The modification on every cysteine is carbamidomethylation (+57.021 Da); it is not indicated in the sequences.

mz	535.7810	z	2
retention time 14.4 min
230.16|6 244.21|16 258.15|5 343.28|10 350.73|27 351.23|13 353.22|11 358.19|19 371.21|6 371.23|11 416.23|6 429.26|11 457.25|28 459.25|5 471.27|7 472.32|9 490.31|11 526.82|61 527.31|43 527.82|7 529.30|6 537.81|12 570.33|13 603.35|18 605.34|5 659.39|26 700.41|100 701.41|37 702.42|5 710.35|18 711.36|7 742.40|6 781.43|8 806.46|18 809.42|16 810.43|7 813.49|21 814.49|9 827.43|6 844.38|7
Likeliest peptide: QELPMEVPK
Confidence: near certain
Chemical formula: C47H79N11O15S | Calculated monoisotopic mass: 1069.5478 Da | Error: -0.3 ppm | Matched intensity: 58% | Order taken from the database: Q1-E2, E6-V7, P8-K9
Assignments:
230.16|6 [a2] 244.21|16 [y2] 258.15|5 [b2] 343.28|10 [y3 or a3] 350.73|27 [y6(2+)] 351.23|13 [unassigned] 353.22|11 [b3-18] 358.19|19 [unassigned] 371.21|6 [unassigned] 371.23|11 [b3] 416.23|6 [unassigned] 429.26|11 [unassigned] 457.25|28 [unassigned] 459.25|5 [unassigned] 471.27|7 [unassigned] 472.32|9 [y4] 490.31|11 [unassigned] 526.82|61 [p-18(2+)] 527.31|43 [unassigned] 527.82|7 [unassigned] 529.30|6 [unassigned] 537.81|12 [unassigned] 570.33|13 [unassigned] 603.35|18 [y5] 605.34|5 [unassigned] 659.39|26 [unassigned] 700.41|100 [y6] 701.41|37 [y6 iso1] 702.42|5 [unassigned] 710.35|18 [b6-18] 711.36|7 [unassigned] 742.40|6 [unassigned] 781.43|8 [unassigned] 806.46|18 [unassigned] 809.42|16 [b7-18] 810.43|7 [unassigned] 813.49|21 [y7] 814.49|9 [y7 iso1] 827.43|6 [b7] 844.38|7 [unassigned]

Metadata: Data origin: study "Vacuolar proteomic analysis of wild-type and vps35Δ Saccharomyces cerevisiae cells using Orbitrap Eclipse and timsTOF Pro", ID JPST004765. Sample from Saccharomyces cerevisiae. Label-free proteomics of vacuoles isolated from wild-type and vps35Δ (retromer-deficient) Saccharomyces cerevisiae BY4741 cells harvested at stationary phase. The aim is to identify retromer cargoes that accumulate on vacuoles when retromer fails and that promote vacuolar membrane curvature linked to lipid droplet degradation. Conditions of this sample: strain: BY4741; material: isolated vacuoles; genotype: vps35 deletion; time: stationary phase. The proteins were cleaved with trypsin. The fragment scans are low resolution (about ±0.5 m/z).